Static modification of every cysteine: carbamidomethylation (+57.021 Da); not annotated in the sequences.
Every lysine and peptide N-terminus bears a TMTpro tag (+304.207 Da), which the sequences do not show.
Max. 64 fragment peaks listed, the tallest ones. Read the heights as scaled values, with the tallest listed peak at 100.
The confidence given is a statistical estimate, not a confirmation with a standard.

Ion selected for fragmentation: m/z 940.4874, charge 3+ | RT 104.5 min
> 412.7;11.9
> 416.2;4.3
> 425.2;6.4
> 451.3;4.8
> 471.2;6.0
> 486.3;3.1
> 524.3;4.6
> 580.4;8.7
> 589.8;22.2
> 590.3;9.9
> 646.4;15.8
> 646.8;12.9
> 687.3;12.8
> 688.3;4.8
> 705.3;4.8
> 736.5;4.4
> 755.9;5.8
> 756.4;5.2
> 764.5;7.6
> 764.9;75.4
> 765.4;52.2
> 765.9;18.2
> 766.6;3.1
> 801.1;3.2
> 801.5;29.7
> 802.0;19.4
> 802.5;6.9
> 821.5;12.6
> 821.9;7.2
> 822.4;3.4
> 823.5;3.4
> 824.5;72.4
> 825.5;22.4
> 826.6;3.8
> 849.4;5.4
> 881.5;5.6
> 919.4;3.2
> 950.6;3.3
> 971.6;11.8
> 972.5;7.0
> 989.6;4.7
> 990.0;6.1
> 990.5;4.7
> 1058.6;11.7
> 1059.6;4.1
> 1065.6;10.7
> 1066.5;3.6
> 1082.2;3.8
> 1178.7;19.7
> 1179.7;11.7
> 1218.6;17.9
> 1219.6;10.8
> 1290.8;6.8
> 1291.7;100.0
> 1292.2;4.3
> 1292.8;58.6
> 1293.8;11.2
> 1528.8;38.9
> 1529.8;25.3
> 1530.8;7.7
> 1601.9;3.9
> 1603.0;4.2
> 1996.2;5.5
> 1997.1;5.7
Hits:
- SQDTITDLLPNVCSFPM(+15.99)EK, high
Mods: oxidation on M17
Precursor mass error: +0.9 ppm
Matched intensity: 65%
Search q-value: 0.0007
Source protein: Serine peptidase inhibitor, Kunitz type 3 (SPINT3, G7N4Q1)
Location: 24-42
Precursor neutral mass: 2818.440 Da
Specificity: one end was not made by the enzyme
Annotated peaks:
> 412.7;11.9 <y4²⁺>
> 416.2;4.3 <?>
> 425.2;6.4 <?>
> 451.3;4.8 <y1>
> 471.2;6.0 <?>
> 486.3;3.1 <y5²⁺>
> 524.3;4.6 <?>
> 580.4;8.7 <y2>
> 589.8;22.2 <b8²⁺>
> 590.3;9.9 <?>
> 646.4;15.8 <b9²⁺>
> 646.8;12.9 <?>
> 687.3;12.8 <?>
> 688.3;4.8 <?>
> 705.3;4.8 <?>
> 736.5;4.4 <b4>
> 755.9;5.8 <y10-H2O²⁺>
> 756.4;5.2 <?>
> 764.5;7.6 <?>
> 764.9;75.4 <y10²⁺>
> 765.4;52.2 <?>
> 765.9;18.2 <?>
> 766.6;3.1 <?>
> 801.1;3.2 <?>
> 801.5;29.7 <b12²⁺>
> 802.0;19.4 <?>
> 802.5;6.9 <?>
> 821.5;12.6 <y11²⁺>
> 821.9;7.2 <?>
> 822.4;3.4 <?>
> 823.5;3.4 <?>
> 824.5;72.4 <y4>
> 825.5;22.4 <y4 isotope>
> 826.6;3.8 <?>
> 849.4;5.4 <b5>
> 881.5;5.6 <b13²⁺>
> 919.4;3.2 <?>
> 950.6;3.3 <b6>
> 971.6;11.8 <y5>
> 972.5;7.0 <y5 isotope>
> 989.6;4.7 <b15-H2O²⁺>
> 990.0;6.1 <?>
> 990.5;4.7 <?>
> 1058.6;11.7 <y6>
> 1059.6;4.1 <y6 isotope>
> 1065.6;10.7 <b7>
> 1066.5;3.6 <b7 isotope>
> 1082.2;3.8 <?>
> 1178.7;19.7 <b8>
> 1179.7;11.7 <b8 isotope>
> 1218.6;17.9 <y7>
> 1219.6;10.8 <y7 isotope>
> 1290.8;6.8 <?>
> 1291.7;100.0 <b9>
> 1292.2;4.3 <?>
> 1292.8;58.6 <?>
> 1293.8;11.2 <?>
> 1528.8;38.9 <y10>
> 1529.8;25.3 <y10 isotope>
> 1530.8;7.7 <?>
> 1601.9;3.9 <b12>
> 1603.0;4.2 <b12 isotope>
> 1996.2;5.5 <?>
> 1997.1;5.7 <?>

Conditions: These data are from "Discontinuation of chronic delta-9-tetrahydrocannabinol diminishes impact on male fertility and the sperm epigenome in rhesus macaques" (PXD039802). The sample under study is from Macaca mulatta. Sample details: run type: fraction series; material: seminal fluid; mixed conditions: pre-THC, moderate THC, heavy THC and post-discontinuation samples plus pooled reference. Proteolysis was carried out with trypsin. Recorded on Orbitrap Fusion. MS2 resolution: low (0.5 m/z tolerance).